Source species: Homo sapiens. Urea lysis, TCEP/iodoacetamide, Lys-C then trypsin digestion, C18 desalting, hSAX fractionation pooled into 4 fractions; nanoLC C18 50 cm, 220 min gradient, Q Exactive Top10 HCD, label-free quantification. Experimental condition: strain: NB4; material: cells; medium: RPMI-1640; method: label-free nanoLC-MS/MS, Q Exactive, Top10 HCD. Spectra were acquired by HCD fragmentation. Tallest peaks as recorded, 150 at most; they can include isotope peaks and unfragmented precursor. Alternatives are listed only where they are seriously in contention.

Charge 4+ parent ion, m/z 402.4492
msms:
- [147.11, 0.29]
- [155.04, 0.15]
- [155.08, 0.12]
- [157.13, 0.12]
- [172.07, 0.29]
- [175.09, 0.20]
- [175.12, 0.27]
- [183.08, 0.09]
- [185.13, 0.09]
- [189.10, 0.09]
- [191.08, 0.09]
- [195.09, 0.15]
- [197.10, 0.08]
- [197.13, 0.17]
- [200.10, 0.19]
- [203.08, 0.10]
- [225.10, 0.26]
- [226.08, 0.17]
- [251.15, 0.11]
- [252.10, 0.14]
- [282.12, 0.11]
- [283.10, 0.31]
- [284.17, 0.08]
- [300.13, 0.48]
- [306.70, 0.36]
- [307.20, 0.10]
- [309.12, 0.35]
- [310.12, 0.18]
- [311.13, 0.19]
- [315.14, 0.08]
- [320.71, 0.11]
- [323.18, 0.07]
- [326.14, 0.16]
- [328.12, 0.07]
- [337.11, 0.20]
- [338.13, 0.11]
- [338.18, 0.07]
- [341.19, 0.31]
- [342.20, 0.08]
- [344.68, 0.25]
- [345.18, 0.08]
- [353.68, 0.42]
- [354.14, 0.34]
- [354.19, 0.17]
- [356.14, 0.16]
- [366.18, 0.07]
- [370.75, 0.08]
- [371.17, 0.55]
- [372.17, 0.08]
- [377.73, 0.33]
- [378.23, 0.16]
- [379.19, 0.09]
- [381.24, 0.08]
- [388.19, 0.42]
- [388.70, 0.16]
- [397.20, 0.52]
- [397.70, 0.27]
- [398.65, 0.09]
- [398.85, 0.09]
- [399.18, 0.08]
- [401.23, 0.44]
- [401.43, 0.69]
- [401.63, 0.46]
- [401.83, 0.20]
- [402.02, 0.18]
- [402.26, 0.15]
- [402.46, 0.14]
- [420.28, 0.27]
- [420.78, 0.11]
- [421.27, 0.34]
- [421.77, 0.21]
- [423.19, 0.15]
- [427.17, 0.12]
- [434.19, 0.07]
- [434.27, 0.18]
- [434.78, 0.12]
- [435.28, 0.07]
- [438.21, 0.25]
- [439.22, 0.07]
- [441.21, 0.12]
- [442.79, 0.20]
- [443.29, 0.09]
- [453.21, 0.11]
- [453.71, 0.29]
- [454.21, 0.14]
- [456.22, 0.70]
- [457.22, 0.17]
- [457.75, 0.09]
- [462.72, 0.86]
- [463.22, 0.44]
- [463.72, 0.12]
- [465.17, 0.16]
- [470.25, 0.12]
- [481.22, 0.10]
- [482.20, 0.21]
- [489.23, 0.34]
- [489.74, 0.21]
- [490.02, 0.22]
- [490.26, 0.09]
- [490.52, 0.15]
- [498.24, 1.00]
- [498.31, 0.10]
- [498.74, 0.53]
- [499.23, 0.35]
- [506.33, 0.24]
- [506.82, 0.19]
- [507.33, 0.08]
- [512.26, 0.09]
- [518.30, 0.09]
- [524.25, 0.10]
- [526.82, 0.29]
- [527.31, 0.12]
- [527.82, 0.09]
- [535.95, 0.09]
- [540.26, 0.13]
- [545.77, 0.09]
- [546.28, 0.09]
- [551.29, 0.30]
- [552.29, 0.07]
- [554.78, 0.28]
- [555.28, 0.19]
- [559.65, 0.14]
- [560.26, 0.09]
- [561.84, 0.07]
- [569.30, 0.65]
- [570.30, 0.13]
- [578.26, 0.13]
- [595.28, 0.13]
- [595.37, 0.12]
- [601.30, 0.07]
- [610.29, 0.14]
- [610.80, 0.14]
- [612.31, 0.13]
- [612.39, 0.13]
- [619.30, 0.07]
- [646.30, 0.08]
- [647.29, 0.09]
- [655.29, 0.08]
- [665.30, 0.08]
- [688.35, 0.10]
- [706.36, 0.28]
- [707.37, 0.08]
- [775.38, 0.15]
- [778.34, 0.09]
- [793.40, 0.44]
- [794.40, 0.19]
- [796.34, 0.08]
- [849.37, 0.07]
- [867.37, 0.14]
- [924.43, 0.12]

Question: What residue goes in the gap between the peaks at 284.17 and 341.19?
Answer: The interval measures 57.02 and matches glycine (G), residue mass 57.02.

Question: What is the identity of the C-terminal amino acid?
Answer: Lysine, i.e. K.

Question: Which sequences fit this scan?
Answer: GNQAQLAMSHLN(+0.98)GHK, probability 99%

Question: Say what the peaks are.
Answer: y1 147.11, y2 284.17, y3 341.19, y4 456.22, y5 569.30, y6 706.36, y6²⁺ 353.68, y7 793.40, y7²⁺ 397.20, y8 924.43, y8²⁺ 462.72, y9²⁺ 498.24, y10²⁺ 554.78, y14²⁺ 775.38, b2 172.07, b3 300.13, b4 371.17, b6 612.31, y3-H2O 323.18, y4-H2O 438.21, y7-H2O²⁺ 388.19, y8-H2O²⁺ 453.71, y9-H2O²⁺ 489.23, y10-H2O²⁺ 545.77, y11-NH3²⁺ 610.29, b2-NH3 155.04, b3-H2O 282.12, b3-NH3 283.10, b4-NH3 354.14, b5-NH3 482.20, b6-NH3 595.28, internal LA-CO 157.13, internal AM-CO 175.09, internal LA 185.13, internal GH 195.09, internal SH-CO 197.10, internal QA 200.10, internal AM 203.08, internal SH 225.10, internal HL 251.15, internal N(+0.98)GH 310.12, internal MSH-H2O 338.13, internal SHL 338.18, internal MSH 356.14, internal HLN(+0.98) 366.18, internal HLN(+0.98)G 423.19, internal AMSH 427.17, internal SHLN(+0.98) 453.21, y3 M+1 342.20, y6²⁺ M+1 354.19, b4 M+1 372.17, y7-H2O²⁺ M+1 388.70, y7²⁺ M+1 397.70, y8-H2O²⁺ M+1 454.21, y4 M+1 457.22, y8²⁺ M+1 463.22, y8²⁺ M+2 463.72, y9-H2O²⁺ M+1 489.74, y9²⁺ M+1 498.74, y10-H2O²⁺ M+1 546.28, y10²⁺ M+1 555.28, y11-NH3²⁺ M+1 610.80, y6 M+1 707.37, y7 M+1 794.40

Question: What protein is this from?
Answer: Polypyrimidine tract-binding protein 1 (PTBP1, P26599), residues 410 to 424.